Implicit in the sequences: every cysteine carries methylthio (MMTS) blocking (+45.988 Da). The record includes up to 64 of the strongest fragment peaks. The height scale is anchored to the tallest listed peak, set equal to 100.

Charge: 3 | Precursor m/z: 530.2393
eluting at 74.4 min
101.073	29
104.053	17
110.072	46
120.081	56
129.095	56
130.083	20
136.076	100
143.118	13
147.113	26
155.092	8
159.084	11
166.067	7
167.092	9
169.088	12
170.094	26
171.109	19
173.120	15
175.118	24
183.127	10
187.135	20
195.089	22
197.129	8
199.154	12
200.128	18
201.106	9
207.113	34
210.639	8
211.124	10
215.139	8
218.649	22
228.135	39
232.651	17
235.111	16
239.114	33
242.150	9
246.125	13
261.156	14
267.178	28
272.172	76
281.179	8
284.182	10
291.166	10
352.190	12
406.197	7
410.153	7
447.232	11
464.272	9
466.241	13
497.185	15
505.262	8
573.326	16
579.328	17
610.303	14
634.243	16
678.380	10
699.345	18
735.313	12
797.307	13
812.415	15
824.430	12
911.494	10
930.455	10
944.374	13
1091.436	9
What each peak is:
  110.072 immonium H
  120.081 immonium F
  136.076 immonium Y
  143.118 a2
  147.113 y1
  410.153 y3
  497.185 y4
  634.243 y5
  797.307 y6
  944.374 y7
  1091.436 y8
Best match: LGQQAFFYHSNCK
Conf.: 0.99
Modifications: only the fixed ones
Formula: C71H101N19O19S2
Calculated mass: 1587.6963 Da
Intensity explained: 26%
Bond coverage: 7 of 12
From protein: Thymocyte nuclear protein 1 (THYN1, Q90679)
Taxon: Gallus gallus
Measured neutral mass: 1587.696 Da
Residues whose order the peaks leave open: L1-A5, N11-C12

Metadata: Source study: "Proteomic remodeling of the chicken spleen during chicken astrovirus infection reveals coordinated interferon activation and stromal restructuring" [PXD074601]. The material is from Gallus gallus. Sample details: strain: specific-pathogen-free White Leghorn; material: spleen; time: 4 days post-infection. Digestion of the proteins employed trypsin. MS/MS acquired on Q Exactive.